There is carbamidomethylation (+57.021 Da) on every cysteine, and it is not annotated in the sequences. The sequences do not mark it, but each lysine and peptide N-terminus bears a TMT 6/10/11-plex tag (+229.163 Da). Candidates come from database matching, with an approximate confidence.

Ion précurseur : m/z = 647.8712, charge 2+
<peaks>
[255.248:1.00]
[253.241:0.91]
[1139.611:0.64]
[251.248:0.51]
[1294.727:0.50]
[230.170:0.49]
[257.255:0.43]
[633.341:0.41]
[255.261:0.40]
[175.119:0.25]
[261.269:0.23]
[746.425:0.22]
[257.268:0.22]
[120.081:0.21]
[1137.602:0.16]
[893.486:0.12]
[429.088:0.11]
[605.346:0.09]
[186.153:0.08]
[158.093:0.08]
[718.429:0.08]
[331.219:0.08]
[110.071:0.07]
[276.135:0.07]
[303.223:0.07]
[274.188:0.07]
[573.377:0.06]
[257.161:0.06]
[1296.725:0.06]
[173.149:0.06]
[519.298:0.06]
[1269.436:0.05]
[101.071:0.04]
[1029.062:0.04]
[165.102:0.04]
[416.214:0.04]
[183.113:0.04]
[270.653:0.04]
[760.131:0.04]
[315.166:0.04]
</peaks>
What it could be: {"TTSNLFQVR": "99%"}
Molecular formula: C54[13C]4H96N15[15N]O17; Calculated monoisotopic mass: 1293.7244 Da; Intensity explained: 34%; Backbone bonds with an ion: 7 of 8; Observed mass: 1293.728 Da
Interpreted peaks: imm Q (101.071); imm F (120.081); y1-17 (158.093); y1 (175.119); cleaved tag (230.170); y2-17 (257.161); y2 (274.188); a1 (303.223); b1 (331.219); b3 (519.298); a4 (605.346); b4 (633.341); a5 (718.429); b5 (746.425); b6 (893.486); precursor (1294.727)

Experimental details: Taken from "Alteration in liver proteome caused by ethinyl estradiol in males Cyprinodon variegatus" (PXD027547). Taxon: Cyprinodon variegatus. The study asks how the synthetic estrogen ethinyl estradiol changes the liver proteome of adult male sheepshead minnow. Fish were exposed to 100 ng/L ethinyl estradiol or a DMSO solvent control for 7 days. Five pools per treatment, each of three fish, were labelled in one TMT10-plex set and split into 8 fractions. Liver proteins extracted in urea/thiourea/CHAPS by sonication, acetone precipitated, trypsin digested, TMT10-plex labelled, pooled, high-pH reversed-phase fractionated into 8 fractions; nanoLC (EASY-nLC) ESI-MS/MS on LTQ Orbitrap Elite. Conditions of this sample: run type: fraction series; material: liver; sex: male; TMT mix: 5 ethinyl estradiol 100 ng/L pools and 5 solvent control (DMSO) pools; time: 7 days exposure. Digestion: trypsin. Data were collected on LTQ Orbitrap Elite.